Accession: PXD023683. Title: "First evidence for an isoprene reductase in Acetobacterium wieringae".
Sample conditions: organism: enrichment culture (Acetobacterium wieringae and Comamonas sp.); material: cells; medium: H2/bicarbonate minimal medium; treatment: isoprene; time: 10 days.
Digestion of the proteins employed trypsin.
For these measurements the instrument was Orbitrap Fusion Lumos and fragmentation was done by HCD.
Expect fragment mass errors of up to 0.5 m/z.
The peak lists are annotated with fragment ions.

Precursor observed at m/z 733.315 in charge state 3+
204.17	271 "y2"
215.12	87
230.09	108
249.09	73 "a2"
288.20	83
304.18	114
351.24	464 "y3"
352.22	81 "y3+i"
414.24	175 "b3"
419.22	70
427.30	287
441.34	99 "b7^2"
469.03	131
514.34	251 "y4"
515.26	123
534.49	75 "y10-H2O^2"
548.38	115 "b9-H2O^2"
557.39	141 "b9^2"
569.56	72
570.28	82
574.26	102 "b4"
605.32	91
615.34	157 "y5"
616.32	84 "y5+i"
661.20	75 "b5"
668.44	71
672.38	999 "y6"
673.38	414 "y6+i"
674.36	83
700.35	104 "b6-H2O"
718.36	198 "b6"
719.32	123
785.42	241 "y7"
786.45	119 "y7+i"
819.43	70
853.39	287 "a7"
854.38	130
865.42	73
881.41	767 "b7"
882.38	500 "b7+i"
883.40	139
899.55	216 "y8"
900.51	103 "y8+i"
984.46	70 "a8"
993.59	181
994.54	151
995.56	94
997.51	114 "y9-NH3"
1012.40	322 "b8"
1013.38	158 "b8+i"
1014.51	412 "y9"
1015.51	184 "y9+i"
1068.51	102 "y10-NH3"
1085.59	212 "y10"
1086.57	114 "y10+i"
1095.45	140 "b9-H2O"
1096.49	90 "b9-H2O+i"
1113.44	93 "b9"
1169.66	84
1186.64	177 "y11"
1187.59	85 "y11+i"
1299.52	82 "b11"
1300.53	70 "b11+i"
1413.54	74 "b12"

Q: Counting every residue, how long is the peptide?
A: A total of 19 residues.

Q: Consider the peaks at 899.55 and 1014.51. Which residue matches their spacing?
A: The spacing of 114.96 matches aspartate (D), whose residue mass is 115.03.

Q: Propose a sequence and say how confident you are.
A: FEHC[+57.0215]SGYMTADNLGTYFGK (99%)

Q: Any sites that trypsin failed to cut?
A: Missed cleavages: none.

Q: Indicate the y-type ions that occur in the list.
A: y2, y3, y4, y5, y6, y7, y8, y9, y10 and y11.

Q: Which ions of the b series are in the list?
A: b3, b4, b5, b6, b7, b8, b9, b11 and b12.